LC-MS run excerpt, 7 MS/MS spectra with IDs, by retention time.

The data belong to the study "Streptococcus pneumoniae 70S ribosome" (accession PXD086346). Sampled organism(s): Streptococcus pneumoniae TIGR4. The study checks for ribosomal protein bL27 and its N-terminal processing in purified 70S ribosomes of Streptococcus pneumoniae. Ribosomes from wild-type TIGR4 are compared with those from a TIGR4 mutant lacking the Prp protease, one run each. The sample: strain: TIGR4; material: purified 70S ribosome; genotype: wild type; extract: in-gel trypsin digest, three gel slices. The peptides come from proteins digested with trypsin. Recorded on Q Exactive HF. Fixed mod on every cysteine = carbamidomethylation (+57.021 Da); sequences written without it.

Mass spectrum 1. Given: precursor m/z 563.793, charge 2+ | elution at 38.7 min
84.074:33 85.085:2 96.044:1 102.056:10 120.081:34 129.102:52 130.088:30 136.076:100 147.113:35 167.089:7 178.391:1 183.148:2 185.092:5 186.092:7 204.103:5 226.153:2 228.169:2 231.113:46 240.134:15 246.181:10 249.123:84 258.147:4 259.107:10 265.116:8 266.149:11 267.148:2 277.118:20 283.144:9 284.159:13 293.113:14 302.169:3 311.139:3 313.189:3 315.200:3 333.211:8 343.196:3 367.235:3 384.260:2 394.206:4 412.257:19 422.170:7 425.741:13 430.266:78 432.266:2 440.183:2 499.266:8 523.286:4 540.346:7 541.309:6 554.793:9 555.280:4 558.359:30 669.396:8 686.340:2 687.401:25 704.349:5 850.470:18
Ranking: {"EFYEKPSVK": 0.99}
Chemical formula: C53H79N11O16
Explained intensity: 82%
Observed mass: 1125.571 Da
Matched peaks:
- 102.056: a1
- 120.081: immonium F
- 129.102: y1-18
- 130.088: y1-17
- 136.076: immonium Y
- 147.113: y1
- 185.092: PS internal
- 226.153: KP internal
- 228.169: y2-18
- 246.181: y2
- 249.123: a2
- 259.107: b2-18
- 265.116: YE-28 internal
- 266.149: PSV-18 internal
- 277.118: b2
- 283.144: FY-28 internal
- 284.159: PSV internal
- 293.113: YE internal
- 311.139: FY internal
- 313.189: KPS internal
- 315.200: y3-18
- 333.211: y3
- 412.257: y4-18
- 422.170: b3-18
- 425.741: y7^2
- 430.266: y4
- 440.183: b3
- 499.266: y8^2
- 540.346: y5-18
- 554.793: parent-18^2
- 555.280: parent-17^2
- 558.359: y5
- 669.396: y6-18
- 687.401: y6
- 850.470: y7

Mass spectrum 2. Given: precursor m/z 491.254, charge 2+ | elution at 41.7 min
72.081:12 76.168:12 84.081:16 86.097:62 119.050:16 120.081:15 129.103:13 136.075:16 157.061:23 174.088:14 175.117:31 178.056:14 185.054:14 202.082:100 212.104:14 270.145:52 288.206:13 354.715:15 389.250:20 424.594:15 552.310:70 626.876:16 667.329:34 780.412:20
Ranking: {"SNLDYTIR": 0.99}
Chemical formula: C42H68N12O15
Explained intensity: 63%
Observed mass: 980.493 Da
Matched peaks:
- 86.097: immonium L/I
- 136.075: immonium Y
- 174.088: a2
- 175.117: y1
- 185.054: b2-17
- 202.082: b2
- 288.206: y2
- 389.250: y3
- 552.310: y4
- 667.329: y5
- 780.412: y6

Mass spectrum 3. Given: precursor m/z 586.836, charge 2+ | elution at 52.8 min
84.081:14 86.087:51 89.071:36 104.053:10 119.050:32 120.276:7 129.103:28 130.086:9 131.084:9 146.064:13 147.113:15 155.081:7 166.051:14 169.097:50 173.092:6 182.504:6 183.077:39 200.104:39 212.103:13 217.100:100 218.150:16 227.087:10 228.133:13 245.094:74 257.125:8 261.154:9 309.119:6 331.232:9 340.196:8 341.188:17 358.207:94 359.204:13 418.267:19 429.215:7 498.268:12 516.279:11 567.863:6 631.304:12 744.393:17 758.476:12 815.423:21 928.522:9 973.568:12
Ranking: {"AQGGTGLGLSIAK": 0.99}
Chemical formula: C50H89N15O17
Explained intensity: 24%
Observed mass: 1171.657 Da
Matched peaks:
- 84.081: immonium K-17
- 129.103: y1-18
- 130.086: y1-17
- 147.113: y1
- 183.077: b2-17
- 200.104: b2
- 218.150: y2
- 257.125: b3
- 331.232: y3
- 418.267: y4
- 758.476: y8
- 973.568: y11

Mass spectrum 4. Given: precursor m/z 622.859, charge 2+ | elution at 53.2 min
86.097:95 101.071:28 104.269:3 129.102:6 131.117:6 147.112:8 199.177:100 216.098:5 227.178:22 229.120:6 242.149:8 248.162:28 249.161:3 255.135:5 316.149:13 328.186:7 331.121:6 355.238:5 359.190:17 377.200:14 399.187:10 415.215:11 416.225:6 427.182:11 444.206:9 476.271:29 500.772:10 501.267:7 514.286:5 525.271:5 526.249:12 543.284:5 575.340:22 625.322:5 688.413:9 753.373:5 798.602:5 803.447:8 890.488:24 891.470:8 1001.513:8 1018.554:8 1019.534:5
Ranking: {"LLQSDIVVETK": 0.99}
Chemical formula: C55H97N13O19
Explained intensity: 81%
Observed mass: 1243.703 Da
Matched peaks:
- 86.097: immonium L/I
- 101.071: immonium Q
- 129.102: y1-18
- 147.112: y1
- 199.177: a2
- 216.098: QS internal
- 227.178: b2
- 229.120: DI internal
- 242.149: LQ internal
- 248.162: y2
- 316.149: SDI internal
- 328.186: DIV internal
- 355.238: b3
- 359.190: y3-18
- 377.200: y3
- 444.206: LQSD internal
- 476.271: y4
- 500.772: y9-18^2
- 501.267: y9-17^2
- 575.340: y5
- 688.413: y6
- 803.447: y7
- 890.488: y8
- 1001.513: y9-17
- 1018.554: y9

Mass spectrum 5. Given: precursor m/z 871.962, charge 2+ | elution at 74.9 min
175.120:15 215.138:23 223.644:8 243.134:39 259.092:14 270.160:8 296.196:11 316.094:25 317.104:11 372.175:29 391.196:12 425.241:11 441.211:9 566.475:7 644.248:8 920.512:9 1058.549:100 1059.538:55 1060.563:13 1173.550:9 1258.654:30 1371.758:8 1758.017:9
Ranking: {"LEEISLPNSLETIER": 0.90}
Chemical formula: C75H127N19O28
Explained intensity: 56%
Observed mass: 1741.909 Da
Matched peaks:
- 175.120: y1
- 215.138: a2
- 243.134: b2
- 259.092: EE internal
- 372.175: b3
- 1058.549: y9
- 1258.654: y11
- 1371.758: y12

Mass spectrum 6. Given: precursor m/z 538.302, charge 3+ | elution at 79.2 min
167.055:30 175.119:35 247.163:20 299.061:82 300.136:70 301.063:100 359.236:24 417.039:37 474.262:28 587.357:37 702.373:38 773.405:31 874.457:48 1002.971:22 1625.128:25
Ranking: {"VAAGDLLVTADLDAIR": 0.90}
Chemical formula: C70H121N19O24
Explained intensity: 38%
Observed mass: 1611.884 Da
Matched peaks:
- 175.119: y1
- 359.236: y3
- 474.262: y4
- 587.357: y5
- 702.373: y6
- 773.405: y7
- 874.457: y8

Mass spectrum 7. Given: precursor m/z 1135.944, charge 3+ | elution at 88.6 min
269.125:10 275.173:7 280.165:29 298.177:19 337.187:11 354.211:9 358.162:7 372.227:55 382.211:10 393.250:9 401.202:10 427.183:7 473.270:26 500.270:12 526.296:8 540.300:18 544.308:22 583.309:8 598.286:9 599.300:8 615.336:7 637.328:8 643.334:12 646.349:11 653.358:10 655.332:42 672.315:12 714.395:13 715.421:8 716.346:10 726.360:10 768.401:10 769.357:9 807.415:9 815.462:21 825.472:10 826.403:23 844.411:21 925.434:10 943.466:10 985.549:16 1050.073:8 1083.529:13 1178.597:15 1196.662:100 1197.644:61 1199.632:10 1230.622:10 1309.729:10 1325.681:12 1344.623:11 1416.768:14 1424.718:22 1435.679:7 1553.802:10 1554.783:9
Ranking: {"VTADLTDAGVGTIEVPLSIEDLPNGLTAVATPQK": 0.90}
Chemical formula: C149H249N37O53
Explained intensity: 64%
Observed mass: 3404.810 Da
Matched peaks:
- 269.125: PNG internal
- 275.173: y2
- 280.165: PLS-18 internal
- 298.177: PLS internal
- 354.211: y3-18
- 358.162: IED internal
- 372.227: y3
- 401.202: TADL internal
- 473.270: y4
- 500.270: b5
- 526.296: y5-18
- 540.300: PLSIE internal
- 544.308: y5
- 583.309: b6-18
- 655.332: PLSIED internal
- 716.346: b7
- 768.401: y15-18^2
- 769.357: b8-18
- 815.462: y8
- 826.403: b9-18
- 844.411: b9
- 943.466: b10
- 985.549: y10
- 1083.529: b12-18
- 1196.662: y12
- 1309.729: y13
- 1325.681: b14-18
- 1424.718: b15-18
- 1553.802: y15